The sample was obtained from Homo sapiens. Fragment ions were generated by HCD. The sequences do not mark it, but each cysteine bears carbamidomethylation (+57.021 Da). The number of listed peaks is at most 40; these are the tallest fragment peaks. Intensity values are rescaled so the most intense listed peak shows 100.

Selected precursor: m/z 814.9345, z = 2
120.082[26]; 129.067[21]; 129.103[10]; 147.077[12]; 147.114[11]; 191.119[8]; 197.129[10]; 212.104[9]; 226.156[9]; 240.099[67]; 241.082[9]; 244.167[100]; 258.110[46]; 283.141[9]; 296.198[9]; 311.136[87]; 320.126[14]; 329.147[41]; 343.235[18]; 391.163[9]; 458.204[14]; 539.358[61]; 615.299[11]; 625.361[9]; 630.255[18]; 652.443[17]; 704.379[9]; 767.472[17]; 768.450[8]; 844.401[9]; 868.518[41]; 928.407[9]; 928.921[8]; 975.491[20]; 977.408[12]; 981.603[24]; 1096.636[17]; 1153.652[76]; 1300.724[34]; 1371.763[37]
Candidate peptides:
1. EQAFGDLTDLPVVPK (99%)
Mods: none
Matched intensity: 84%
Species: Homo sapiens
Measured neutral mass: 1627.854 Da
Annotated peaks: 244.167: y2; 311.136: b3-18; 1153.652: y11; 240.099: b2-18; 539.358: y5; 258.110: b2; 868.518: y8; 329.147: b3; 1371.763: y13; 1300.724: y12; 120.082: imm F; 981.603: y9; 343.235: y3; 630.255: b6-18; 652.443: y6; 767.472: y7; 1096.636: y10; 320.126: int. FGD; 458.204: b4-18; 147.114: y1; 129.103: y1-18; 197.129: int. PV; 226.156: y2-18; 296.198: int. PVV; 241.082: b2-17; 391.163: int. AFGD